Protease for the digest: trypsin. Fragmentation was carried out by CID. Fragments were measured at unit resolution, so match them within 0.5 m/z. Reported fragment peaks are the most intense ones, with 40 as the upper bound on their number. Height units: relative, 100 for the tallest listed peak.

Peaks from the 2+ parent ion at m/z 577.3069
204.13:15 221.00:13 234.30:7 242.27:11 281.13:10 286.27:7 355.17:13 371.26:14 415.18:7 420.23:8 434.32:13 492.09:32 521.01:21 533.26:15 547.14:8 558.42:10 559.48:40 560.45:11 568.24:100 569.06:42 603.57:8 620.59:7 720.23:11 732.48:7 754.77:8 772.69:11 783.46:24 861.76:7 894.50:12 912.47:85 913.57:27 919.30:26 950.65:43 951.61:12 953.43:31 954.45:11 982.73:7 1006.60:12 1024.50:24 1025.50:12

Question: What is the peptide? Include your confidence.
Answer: LKEYSLTDGK 99%

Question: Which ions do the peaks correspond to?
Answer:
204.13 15 y_2
221.00 13 ?
234.30 7 ?
242.27 11 b_2
281.13 10 ?
286.27 7 ?
355.17 13 ?
371.26 14 b_3
415.18 7 ?
420.23 8 y_4
434.32 13 ?
492.09 32 ?
521.01 21 y_9++
533.26 15 y_5
547.14 8 ?
558.42 10 ?
559.48 40 ?
560.45 11 ?
568.24 100 p-H2O++
569.06 42 ?
603.57 8 ?
620.59 7 ?
720.23 11 ?
732.48 7 ?
754.77 8 ?
772.69 11 ?
783.46 24 y_7
861.76 7 ?
894.50 12 y_8-H2O
912.47 85 y_8
913.57 27 y_8 isotope
919.30 26 ?
950.65 43 b_8
951.61 12 b_8 isotope
953.43 31 ?
954.45 11 ?
982.73 7 ?
1006.60 12 ?
1024.50 24 ?
1025.50 12 ?

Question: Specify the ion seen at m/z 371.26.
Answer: m/z 371.26 = b_3; the first 3 residues (LKE), charge 1+.

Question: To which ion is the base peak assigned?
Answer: The peak at m/z 568.24 is the ion p-H2O++, which here means the whole peptide after loss of water.

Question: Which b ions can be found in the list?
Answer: b2, b3 and b8.